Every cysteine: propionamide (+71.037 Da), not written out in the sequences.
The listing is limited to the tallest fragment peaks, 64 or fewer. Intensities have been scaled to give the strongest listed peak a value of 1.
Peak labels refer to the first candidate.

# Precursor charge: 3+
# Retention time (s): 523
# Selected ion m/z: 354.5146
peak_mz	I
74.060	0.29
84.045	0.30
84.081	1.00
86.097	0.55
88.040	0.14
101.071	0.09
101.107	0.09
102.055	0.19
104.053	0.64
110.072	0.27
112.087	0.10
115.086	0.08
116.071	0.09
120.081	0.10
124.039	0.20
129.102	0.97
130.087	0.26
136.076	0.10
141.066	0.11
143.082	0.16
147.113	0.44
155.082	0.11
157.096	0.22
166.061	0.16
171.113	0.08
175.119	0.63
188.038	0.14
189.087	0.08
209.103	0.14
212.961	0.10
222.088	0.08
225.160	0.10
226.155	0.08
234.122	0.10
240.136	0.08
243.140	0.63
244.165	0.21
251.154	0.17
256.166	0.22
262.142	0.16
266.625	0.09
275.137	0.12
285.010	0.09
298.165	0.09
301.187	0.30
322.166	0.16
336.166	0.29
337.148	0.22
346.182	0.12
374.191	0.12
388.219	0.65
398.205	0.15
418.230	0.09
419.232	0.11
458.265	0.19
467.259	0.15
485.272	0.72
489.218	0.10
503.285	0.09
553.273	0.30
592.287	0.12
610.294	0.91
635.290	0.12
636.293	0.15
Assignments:
| m/z | ion |
|---|---|
| 147.113 | y1 +K |
| 74.060 | y1++ |
| 244.165 | y2 +P |
| 301.187 | y3 +G |
| 388.219 | y4 +S |
| 485.272 | y5 +P |
| 243.140 | y5++ |
| 129.102 | y1-H2O |
| 130.087 | y1-NH3 |
| 226.155 | y2-H2O |
| 467.259 | y5-H2O |
| 84.045 | imm(E-H2O) |
| 84.081 | imm(K-NH3) |
| 101.107 | imm(K) |
| 102.055 | imm(E) |
| 104.053 | imm(M) |
What it could be:
1. MKETSPSGPK	confident
Mass error: -0.3 ppm

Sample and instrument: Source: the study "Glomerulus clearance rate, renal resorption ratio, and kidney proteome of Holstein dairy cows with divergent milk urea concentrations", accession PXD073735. The sample was prepared from Bos taurus. Recorded for this sample: strain: German Holstein; material: kidney cortex and medulla; medium: total mixed ration, 15% crude protein. The proteins were cleaved with trypsin. Spectrometer: Q Exactive HF.